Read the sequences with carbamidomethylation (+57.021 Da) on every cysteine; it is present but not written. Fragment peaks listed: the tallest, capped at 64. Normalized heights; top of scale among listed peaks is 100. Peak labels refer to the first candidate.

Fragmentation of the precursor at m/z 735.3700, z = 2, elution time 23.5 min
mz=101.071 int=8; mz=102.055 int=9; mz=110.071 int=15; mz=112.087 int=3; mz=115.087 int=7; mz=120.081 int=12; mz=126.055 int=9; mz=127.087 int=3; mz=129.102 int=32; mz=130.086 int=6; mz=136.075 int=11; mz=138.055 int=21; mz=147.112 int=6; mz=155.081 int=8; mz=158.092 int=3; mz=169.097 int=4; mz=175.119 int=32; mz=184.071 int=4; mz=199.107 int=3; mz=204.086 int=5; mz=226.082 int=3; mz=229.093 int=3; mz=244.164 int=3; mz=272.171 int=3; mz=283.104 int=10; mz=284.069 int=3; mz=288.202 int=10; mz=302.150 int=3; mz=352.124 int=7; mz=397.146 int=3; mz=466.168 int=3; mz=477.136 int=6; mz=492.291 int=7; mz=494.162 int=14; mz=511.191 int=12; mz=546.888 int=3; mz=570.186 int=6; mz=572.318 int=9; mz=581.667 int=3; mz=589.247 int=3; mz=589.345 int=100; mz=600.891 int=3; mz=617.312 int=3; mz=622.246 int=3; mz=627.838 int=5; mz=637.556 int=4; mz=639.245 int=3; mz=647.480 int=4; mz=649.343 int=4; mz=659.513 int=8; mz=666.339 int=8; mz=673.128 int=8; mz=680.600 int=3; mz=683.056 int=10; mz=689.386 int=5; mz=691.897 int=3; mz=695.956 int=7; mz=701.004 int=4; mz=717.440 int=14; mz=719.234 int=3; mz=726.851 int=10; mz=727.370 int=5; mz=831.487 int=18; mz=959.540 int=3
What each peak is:
175.12,y1
288.20,y2
492.29,y4
589.35,y5
717.44,y6
831.49,y7
959.54,y8
283.10,b3
397.15,b4
511.19,b5
639.25,b6
158.09,y1-NH3
572.32,y5-NH3
494.16,b5-NH3
726.85,prec-NH3++
127.09,internal PG-CO
155.08,internal PG
229.09,internal NN
302.15,internal PGF
101.07,immonium Q
112.09,immonium R-NH3
120.08,immonium F
Likeliest peptide: (-17.03)-QGNNNQNKPGFLR
Confidence: 0.90
Modifications: cyclisation to pyroglutamate on the N-terminus | Molecular formula: C62H96N22O20 | Monoisotopic mass: 1468.7171 Da | Intensity explained: 52% | Backbone bonds with an ion: 9 of 12 | Taxon: Homo sapiens | Measured neutral mass: 1468.725 Da

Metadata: The sample is from Homo sapiens. The sample: material: peripheral blood mononuclear cells; treatment: inflammatory stimulation plus dexamethasone; extract: nuclear proteins; method: Q Exactive LC-MS/MS. The proteins had been digested by trypsin. Fragmentation = HCD.